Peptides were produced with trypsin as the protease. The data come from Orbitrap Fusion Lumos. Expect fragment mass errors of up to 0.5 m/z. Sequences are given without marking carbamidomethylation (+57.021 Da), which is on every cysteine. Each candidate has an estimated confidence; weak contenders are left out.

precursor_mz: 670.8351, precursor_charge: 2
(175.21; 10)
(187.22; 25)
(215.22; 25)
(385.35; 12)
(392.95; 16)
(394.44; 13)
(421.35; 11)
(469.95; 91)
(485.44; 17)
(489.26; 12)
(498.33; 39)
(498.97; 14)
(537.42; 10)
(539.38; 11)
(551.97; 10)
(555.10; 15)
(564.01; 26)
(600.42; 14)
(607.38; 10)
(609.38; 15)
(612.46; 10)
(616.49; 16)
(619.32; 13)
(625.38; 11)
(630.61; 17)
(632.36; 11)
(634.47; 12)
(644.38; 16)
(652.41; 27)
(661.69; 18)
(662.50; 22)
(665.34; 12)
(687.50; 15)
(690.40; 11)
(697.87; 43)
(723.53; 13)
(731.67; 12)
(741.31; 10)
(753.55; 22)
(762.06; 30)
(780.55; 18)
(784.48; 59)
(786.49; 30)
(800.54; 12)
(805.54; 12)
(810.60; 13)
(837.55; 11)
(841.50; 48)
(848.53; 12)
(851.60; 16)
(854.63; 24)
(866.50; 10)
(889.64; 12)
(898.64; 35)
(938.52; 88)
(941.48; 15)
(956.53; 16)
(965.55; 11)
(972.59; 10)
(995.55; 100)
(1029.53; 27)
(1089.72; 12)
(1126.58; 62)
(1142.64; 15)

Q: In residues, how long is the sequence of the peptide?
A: Its length is 13 residues.

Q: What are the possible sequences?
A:
#1 TLMGPGPSDVNPR (prob. 0.99)

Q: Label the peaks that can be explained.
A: 175.21 [y1] | 187.22 [a2] | 215.22 [b2] | 385.35 [b4-18] | 392.95 [y7^2+] | 421.35 [y8^2+] | 469.95 [y9^2+] | 485.44 [y4] | 498.33 [y10^2+] | 539.38 [b6-18] | 564.01 [y11^2+] | 600.42 [y5] | 687.50 [y6] | 741.31 [b8] | 784.48 [y7] | 841.50 [y8] | 938.52 [y9] | 995.55 [y10] | 1126.58 [y11]

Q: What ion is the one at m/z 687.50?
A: m/z 687.50 is labelled y6, which refers to the last 6 residues (SDVNPR), charge 1+.

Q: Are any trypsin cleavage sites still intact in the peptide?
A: None were missed.